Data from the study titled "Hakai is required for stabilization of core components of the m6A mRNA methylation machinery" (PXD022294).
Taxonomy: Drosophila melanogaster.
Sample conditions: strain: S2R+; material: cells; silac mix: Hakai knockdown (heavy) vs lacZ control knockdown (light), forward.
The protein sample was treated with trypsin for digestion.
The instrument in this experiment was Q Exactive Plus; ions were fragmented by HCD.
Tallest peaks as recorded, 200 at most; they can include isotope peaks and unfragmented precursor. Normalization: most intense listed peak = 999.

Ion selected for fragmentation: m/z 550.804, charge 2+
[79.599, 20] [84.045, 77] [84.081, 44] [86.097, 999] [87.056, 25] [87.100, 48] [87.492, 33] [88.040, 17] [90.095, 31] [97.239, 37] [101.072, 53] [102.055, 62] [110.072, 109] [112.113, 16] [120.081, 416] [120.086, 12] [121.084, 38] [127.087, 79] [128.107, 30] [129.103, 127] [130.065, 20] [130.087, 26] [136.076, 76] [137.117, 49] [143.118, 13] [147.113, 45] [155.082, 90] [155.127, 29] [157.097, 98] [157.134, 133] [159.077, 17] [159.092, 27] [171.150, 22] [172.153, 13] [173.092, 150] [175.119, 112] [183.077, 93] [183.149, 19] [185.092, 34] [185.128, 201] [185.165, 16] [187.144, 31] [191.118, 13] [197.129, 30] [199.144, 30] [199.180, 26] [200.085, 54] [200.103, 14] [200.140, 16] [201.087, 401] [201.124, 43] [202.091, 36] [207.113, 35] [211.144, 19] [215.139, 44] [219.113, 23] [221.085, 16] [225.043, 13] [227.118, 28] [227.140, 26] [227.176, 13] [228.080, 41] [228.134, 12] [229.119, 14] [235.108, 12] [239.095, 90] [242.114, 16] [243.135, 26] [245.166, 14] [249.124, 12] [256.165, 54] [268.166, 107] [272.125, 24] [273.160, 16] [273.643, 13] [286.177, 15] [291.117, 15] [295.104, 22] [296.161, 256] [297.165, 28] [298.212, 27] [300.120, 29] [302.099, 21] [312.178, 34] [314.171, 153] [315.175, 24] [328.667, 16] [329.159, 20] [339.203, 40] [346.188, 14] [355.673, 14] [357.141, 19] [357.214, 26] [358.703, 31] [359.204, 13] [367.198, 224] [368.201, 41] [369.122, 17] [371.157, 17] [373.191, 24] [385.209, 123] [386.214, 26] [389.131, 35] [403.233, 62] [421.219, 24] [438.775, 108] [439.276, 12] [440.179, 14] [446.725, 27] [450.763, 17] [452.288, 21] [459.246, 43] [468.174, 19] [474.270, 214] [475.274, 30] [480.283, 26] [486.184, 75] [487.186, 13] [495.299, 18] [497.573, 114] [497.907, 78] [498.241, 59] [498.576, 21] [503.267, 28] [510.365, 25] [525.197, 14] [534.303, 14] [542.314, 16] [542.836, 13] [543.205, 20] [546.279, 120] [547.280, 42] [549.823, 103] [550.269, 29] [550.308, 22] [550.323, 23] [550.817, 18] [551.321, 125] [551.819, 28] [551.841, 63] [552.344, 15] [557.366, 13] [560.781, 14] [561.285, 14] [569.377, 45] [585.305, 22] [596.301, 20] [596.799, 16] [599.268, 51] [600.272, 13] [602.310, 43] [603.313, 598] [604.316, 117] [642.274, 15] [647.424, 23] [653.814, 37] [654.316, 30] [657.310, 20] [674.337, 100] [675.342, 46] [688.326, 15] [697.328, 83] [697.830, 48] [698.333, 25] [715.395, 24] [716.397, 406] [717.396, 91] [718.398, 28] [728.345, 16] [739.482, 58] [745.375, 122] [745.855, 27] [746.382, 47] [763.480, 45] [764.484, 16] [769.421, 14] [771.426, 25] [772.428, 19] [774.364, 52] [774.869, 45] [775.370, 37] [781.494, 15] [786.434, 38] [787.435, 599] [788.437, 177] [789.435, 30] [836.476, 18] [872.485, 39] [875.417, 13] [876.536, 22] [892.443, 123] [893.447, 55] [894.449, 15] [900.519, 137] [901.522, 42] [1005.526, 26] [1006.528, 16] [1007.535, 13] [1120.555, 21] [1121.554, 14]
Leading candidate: EAIAIEAFAR(+10) (0.99)
Modified residues: a heavy SILAC label on R10 | Monoisotopic mass: 1099.5901 Da | Share of listed intensity explained: 53% | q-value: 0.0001 | Organism: Drosophila melanogaster | Observed mass: 1099.593 Da
Fragment ions:
- 84.045: immonium E-H2O
- 86.097: immonium L/I
- 87.100: immonium L/I M+1
- 102.055: a(1)
- 120.081: immonium F
- 121.084: immonium F M+1
- 173.092: a(2)
- 183.077: b(2)-H2O
- 185.128: y(1)
- 191.118: int. AF-CO
- 201.087: b(2)
- 202.091: b(2) M+1
- 215.139: int. IE-CO
- 219.113: int. AF
- 243.135: int. IE
- 256.165: y(2)
- 286.177: a(3)
- 296.161: b(3)-H2O
- 297.165: b(3)-H2O M+1
- 298.212: int. IAI
- 314.171: b(3)
- 315.175: b(3) M+1
- 357.214: a(4)
- 358.703: y(6)²⁺
- 359.204: y(6)²⁺ M+1
- 367.198: b(4)-H2O
- 368.201: b(4)-H2O M+1
- 385.209: b(4)
- 386.214: b(4) M+1
- 403.233: y(3)
- 450.763: y(8)²⁺
- 474.270: y(4)
- 475.274: y(4) M+1
- 480.283: b(5)-H2O
- 585.305: y(5)-H2O
- 603.313: y(5)
- 604.316: y(5) M+1
- 716.397: y(6)
- 717.396: y(6) M+1
- 718.398: y(6) M+2
- 769.421: y(7)-H2O
- 787.435: y(7)
- 788.437: y(7) M+1
- 789.435: y(7) M+2
- 900.519: y(8)
- 901.522: y(8) M+1